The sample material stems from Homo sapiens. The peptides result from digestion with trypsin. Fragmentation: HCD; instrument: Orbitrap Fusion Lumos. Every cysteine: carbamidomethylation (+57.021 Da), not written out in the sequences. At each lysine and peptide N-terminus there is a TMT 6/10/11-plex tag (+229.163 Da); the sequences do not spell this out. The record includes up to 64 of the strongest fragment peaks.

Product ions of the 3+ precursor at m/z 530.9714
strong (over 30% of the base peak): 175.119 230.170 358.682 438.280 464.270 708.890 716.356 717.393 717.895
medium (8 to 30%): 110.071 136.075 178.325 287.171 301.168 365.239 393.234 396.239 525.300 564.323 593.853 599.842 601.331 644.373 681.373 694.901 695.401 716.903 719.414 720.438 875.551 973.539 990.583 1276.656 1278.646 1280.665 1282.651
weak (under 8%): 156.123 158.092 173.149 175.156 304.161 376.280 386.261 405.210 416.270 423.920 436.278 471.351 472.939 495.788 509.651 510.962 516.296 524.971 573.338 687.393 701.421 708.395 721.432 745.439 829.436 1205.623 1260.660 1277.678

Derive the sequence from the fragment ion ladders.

In neutral form, the 3+ precursor at m/z 530.9714 has a mass of 1589.892 Da.

Start at 19.018 (water plus a proton) and follow the y series from the C-terminus:
y1 175.119: +156.101 = R
y2 304.161: +129.042 = E
y3 405.210: +101.049 = T
y5 875.551: +470.341 = a gap consistent with K(+229.16) + L/I
y6 990.583: +115.032 = D
Whole peptide (MH+) minus the last y ion: 600.32 = a gap (residues unknown)

b series, reading in from the N-terminus, initial value a proton (1.007):
b1 393.234: +392.227 = Y with the terminal +229.16
b2 464.270: +71.036 = A
b3 601.331: +137.061 = H
b4 716.356: +115.025 = D
b5 829.436: +113.080 = L/I

b 829.436 plus y 405.210 differs from the neutral mass plus two protons by 357.26 = K(+229.16)

It matches YAHDLKTER, which is 1589.893 Da by calculation. Note that the steps do not separate L from I.

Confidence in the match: 0.99
Peak labels: 110.071: Imm-H, 136.075: Imm-Y, 158.092: y1-NH3, 175.119: y1, 230.170: cleaved tag, 301.168: b3^2, 304.161: y2, 358.682: b4^2, 365.239: a1, 393.234: b1, 405.210: y3, 436.278: a2, 438.280: y5^2, 464.270: b2, 471.351: int(LK), 495.788: y6^2, 524.971: p-H2O^3, 525.300: p-NH3^3, 564.323: y7^2, 573.338: a3, 593.853: b6^2, 599.842: y8^2, 601.331: b3, 644.373: b7^2, 708.890: b8^2, 716.356: b4, 745.439: y4-NH3, 829.436: b5, 875.551: y5, 990.583: y6